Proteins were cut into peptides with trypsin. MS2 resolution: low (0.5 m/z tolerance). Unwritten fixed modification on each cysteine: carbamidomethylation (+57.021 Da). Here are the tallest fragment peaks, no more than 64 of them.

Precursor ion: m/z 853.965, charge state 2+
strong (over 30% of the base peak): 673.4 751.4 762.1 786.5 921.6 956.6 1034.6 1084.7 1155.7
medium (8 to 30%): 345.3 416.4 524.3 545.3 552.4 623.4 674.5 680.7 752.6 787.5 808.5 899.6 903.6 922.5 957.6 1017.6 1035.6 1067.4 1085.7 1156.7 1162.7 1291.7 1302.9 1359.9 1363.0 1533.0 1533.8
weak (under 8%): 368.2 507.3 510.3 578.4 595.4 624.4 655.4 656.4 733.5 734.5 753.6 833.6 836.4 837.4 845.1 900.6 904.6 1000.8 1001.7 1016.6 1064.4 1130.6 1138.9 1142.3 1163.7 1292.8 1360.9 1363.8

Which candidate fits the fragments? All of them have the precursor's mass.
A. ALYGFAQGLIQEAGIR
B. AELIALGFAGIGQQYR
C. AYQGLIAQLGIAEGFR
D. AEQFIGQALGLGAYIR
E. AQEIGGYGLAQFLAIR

Candidate A. Looking at matched b and y ions, we get 24 for A, 2 for B, 2 for C, 3 for D and 1 for E.

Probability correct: 0.99
Explained peaks: 345.3 y3, 416.4 y4, 524.3 a5, 545.3 y5, 552.4 b5, 578.4 y11^2+, 595.4 a6, 623.4 b6, 624.4 b6 isotope, 655.4 y6-18, 656.4 y6-17, 673.4 y6, 674.5 y6 isotope, 680.7 y13^2+, 733.5 b7-18, 751.4 b7, 752.6 b7 isotope, 762.1 y14^2+, 786.5 y7, 787.5 y7 isotope, 808.5 b8, 845.1 p-18^2+, 899.6 y8, 900.6 y8 isotope, 903.6 b9-18, 921.6 b9, 922.5 b9 isotope, 956.6 y9, 957.6 y9 isotope, 1016.6 b10-18, 1017.6 b10-17, 1034.6 b10, 1035.6 b10 isotope, 1084.7 y10, 1085.7 y10 isotope, 1155.7 y11, 1156.7 y11 isotope, 1162.7 b11, 1163.7 b11 isotope, 1291.7 b12, 1292.8 b12 isotope, 1302.9 y12, 1359.9 y13, 1360.9 y13 isotope, 1533.0 b15, 1533.8 b15 isotope